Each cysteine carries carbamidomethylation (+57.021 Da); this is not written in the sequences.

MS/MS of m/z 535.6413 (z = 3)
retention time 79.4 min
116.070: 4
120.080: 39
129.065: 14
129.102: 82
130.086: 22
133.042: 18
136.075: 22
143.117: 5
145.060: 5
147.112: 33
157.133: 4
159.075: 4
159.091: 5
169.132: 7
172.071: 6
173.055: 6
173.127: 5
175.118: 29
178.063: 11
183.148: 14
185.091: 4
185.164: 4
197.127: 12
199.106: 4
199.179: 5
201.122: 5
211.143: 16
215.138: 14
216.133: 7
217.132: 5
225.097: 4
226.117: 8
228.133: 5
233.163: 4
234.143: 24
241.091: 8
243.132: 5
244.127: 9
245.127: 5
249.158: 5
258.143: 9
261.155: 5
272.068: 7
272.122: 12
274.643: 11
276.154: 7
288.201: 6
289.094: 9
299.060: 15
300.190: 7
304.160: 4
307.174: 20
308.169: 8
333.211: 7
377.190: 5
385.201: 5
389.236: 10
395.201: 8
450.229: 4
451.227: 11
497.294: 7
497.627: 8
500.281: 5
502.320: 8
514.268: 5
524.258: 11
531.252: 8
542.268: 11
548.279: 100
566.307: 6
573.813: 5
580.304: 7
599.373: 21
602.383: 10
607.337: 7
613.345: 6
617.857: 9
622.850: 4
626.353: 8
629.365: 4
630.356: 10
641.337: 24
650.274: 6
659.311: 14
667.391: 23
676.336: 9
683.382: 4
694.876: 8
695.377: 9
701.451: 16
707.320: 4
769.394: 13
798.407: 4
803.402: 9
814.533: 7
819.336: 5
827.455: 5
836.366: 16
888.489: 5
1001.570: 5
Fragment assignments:
147.11: y1 +K
234.14: y2 +S
333.21: y3 +V
617.86: y10^2
667.39: y11^2 +V
497.29: y13^3 +GV
173.06: b2 +DG
272.12: b3 +V
450.23: b8^2
580.30: b10^2 +LF
129.10: y1-H2O
130.09: y1-NH3
216.13: y2-H2O
215.14: y4-NH3^2
145.06: a2
244.13: a3
120.08: immonium F
497.63: y13^3 iso1
Possible sequences:
* DGVVKREDLFIVSK (very likely, 90%)
Calculated monoisotopic mass: 1603.8934 Da
Protein match: aldose reductase (AKR1B1, A0A671YI04)
Location: 81-94
Order not shown by the fragments: K5-D8, L9-F10

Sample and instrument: Sample: Sparus aurata. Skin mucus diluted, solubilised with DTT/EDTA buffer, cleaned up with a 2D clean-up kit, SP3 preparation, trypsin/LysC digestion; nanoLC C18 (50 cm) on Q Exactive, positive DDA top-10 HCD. Experimental condition: material: skin mucus; treatment: hypoxia. Enzyme used for proteolysis: trypsin. MS instrument: Q Exactive.